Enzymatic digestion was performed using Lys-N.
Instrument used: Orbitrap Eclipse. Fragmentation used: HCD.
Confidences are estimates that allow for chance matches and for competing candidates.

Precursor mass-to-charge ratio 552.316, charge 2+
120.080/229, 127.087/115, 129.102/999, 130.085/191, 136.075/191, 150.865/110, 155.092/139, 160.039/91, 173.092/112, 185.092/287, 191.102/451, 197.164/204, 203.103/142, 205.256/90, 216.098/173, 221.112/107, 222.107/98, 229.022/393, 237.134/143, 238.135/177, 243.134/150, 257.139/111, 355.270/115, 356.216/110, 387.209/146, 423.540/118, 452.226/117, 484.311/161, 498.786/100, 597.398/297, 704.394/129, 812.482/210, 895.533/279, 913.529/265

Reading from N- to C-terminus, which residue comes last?
Alanine, symbol A.

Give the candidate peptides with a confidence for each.
KIIELSQTTA
Confidence: very high

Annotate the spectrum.
* 191.102 = y2
* 355.270 = b3
* 484.311 = b4
* 597.398 = b5
* 812.482 = b7
* 913.529 = b8
* 173.092 = y2-H2O
* 895.533 = b8-H2O
* 498.786 = b9-H2O 2+
* 356.216 = int(IIE)

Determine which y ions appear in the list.
y2.

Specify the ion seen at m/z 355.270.
The annotation at m/z 355.270 is b3, which stands for the first 3 residues (KII), charge 1+.

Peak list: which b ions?
b3, b4, b5, b7 and b8.